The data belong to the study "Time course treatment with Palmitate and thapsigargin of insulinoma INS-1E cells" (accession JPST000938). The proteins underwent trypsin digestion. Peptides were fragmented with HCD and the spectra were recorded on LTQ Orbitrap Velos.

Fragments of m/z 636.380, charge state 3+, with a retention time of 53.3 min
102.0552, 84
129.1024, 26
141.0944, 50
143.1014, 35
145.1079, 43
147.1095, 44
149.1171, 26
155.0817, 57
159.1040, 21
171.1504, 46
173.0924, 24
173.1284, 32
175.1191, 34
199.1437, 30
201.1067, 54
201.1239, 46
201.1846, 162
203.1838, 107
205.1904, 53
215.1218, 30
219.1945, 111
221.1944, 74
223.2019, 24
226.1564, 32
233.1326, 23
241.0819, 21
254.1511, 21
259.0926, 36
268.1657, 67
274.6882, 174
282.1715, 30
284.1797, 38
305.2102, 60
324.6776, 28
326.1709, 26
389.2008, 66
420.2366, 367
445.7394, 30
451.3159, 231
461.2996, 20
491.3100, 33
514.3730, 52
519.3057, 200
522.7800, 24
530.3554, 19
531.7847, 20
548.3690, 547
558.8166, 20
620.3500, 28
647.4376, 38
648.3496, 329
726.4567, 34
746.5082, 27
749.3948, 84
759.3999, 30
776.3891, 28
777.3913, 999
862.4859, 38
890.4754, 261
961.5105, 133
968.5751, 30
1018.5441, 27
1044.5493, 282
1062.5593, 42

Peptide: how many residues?
12 amino acid residues.

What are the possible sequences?
[iTRAQ8plex]-DVEEIATVVVPK[iTRAQ8plex]
Estimated confidence: 99%

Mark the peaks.
451.3159 → y1
548.3690 → y2
274.6882 → y2(2+)
647.4376 → y3
746.5082 → y4
420.2366 → b1
519.3057 → b2
648.3496 → b3
777.3913 → b4
890.4754 → b5
961.5105 → b6
1062.5593 → b7
530.3554 → y2-H2O
1044.5493 → b7-H2O
491.3100 → a2
620.3500 → a3
749.3948 → a4
862.4859 → a5
155.0817 → int. AT-H2O
171.1504 → int. VV-CO
173.0924 → int. AT
173.1284 → int. TV-CO
199.1437 → int. VV
201.1239 → int. TV
241.0819 → int. EE-H2O
259.0926 → int. EE
102.0552 → imm(E)
305.2102 → intact tag

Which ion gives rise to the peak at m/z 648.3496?
The peak at m/z 648.3496 comes from b3, that is, the first 3 residues (DVE), charge 1+.